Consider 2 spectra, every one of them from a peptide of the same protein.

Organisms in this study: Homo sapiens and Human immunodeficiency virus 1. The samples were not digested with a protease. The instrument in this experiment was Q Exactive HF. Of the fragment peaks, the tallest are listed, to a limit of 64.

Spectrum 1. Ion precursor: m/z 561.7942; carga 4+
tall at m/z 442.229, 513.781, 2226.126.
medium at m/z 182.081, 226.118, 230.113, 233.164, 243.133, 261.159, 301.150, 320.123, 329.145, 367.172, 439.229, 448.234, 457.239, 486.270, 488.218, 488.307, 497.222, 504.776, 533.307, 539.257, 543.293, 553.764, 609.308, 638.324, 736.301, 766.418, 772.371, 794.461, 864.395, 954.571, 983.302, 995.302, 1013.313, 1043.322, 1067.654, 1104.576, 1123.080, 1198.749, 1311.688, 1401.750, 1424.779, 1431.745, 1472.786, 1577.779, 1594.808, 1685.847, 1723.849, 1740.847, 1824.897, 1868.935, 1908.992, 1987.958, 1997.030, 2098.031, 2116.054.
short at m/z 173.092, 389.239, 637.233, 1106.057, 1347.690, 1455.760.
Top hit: KKYTEYSFRVVAYNKHGPG 99%
Ions assigned:
2116.05: y18
1472.79: b12
1824.90: y16
1723.85: y15
1987.96: y17
1594.81: y14
1431.75: y13
609.31: y6
367.17: y4
1997.03: b16-H2O
772.37: y7
2098.03: y18-H2O
1577.78: y14-NH3
261.16: b4^2
1401.75: b11
230.11: y3
1455.76: b12-NH3
173.09: y2

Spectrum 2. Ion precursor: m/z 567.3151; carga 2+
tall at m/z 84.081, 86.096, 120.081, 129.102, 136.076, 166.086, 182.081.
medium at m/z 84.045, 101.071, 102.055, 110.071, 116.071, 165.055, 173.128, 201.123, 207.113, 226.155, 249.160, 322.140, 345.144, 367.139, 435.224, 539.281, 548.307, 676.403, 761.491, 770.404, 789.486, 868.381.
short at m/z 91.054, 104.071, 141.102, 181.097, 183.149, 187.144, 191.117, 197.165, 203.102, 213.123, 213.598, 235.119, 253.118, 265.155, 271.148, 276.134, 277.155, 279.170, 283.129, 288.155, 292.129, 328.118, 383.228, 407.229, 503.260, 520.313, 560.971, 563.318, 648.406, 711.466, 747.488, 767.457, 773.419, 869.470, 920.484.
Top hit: KITGYIIYY 98%
Ions assigned:
136.08: imm. Y
86.10: imm. L/I
84.08: imm. K-NH3
182.08: y1
345.14: y2
789.49: b7
676.40: b6
435.22: ITGY internal
761.49: a7
322.14: TGY internal
563.32: b5
648.41: a6
383.23: b4-NH3

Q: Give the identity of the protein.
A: Neogenin (NEO1, Q92859, Homo sapiens).

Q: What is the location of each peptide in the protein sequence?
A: KKYTEYSFRVVAYNKHGPG (600-618), KITGYIIYY (986-994).

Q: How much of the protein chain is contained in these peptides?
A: 28 of 1461 residues, which is 2%.